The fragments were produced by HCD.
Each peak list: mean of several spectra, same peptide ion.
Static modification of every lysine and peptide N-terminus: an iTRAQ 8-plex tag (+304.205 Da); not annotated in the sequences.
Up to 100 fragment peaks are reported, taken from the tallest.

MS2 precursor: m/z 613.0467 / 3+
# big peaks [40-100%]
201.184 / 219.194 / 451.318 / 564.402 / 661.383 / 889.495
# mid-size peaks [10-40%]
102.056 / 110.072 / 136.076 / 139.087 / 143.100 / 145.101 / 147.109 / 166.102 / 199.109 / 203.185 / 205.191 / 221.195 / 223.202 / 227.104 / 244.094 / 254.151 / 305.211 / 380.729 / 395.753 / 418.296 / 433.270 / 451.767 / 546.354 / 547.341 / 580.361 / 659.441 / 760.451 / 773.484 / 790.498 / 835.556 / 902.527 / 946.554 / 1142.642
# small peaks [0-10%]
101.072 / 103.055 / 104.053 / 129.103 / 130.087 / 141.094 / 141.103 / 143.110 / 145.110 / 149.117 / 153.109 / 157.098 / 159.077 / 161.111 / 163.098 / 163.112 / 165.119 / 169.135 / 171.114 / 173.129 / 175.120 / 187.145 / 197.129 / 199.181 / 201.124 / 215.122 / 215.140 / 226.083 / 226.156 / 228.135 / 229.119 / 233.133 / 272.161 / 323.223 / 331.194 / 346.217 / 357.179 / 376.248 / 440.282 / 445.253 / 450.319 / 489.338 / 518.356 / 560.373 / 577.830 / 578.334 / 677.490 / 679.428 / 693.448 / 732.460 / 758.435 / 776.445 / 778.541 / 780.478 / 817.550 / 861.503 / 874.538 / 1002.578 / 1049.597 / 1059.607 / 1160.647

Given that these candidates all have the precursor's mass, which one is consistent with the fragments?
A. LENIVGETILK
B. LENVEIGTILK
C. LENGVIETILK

B, which is LENVEIGTILK.

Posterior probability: 99%
Peak assignments:
102.056 → imm(E)
254.151 → IGT-H2O internal
272.161 → IGT internal
305.211 → tag ion
418.296 → b1
451.318 → y1
547.341 → b2
564.402 → y2
580.361 → y8-NH3(2+)
661.383 → b3
677.490 → y3
732.460 → a4
760.451 → b4
778.541 → y4
817.550 → y5-H2O
835.556 → y5
861.503 → a5
889.495 → b5
1002.578 → b6
1059.607 → b7
1142.642 → b8-H2O
1160.647 → b8